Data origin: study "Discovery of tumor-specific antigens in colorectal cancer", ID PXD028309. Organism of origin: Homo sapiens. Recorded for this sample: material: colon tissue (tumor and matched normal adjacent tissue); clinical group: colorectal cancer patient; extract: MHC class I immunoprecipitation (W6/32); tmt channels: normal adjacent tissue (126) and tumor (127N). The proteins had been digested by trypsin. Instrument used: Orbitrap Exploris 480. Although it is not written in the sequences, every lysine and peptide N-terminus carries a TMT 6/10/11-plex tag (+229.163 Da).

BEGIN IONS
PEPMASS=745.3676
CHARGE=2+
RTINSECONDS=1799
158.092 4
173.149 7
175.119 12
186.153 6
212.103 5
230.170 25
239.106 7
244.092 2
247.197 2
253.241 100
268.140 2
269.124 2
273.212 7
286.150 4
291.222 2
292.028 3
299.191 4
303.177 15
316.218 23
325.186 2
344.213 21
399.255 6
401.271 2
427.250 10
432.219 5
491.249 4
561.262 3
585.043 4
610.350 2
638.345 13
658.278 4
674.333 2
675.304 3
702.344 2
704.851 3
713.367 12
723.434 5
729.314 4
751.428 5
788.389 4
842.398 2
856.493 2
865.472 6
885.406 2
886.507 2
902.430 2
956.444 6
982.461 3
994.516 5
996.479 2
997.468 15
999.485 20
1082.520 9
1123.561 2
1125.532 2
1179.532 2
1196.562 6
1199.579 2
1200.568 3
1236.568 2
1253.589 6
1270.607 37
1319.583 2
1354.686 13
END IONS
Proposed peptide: NM[Oxidation]PNLNEEQR [0.99]
Modified residues: oxidation on M2
Formula: C57[13C]4H101N18[15N]O22S
Monoisotopic mass: 1488.7194 Da
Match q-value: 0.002
From protein: Immunoglobulin G-binding protein A (spa, P38507)
Organism: Staphylococcus aureus
Measured neutral mass: 1488.721 Da
Peptide ends: one end was not made by the enzyme
Peak assignments:
230.170 intact tag
316.218 a1
344.213 b1
999.485 y8
303.177 y2
638.345 b4-CH4SO
713.367 p-CH4SO(2+)
175.119 y1
427.250 b2-CH4SO
1082.520 y9-CH4SO
865.472 b6-CH4SO
751.428 b5-CH4SO
432.219 y3
994.516 b7-CH4SO
286.150 y2-NH3
158.092 y1-NH3
658.278 y5-NH3
788.389 y6
491.249 b2
675.304 y5
982.461 y8-NH3
561.262 y4
1123.561 b8-CH4SO
885.406 y7-NH3
325.186 int(PNL)
902.430 y7
702.344 b4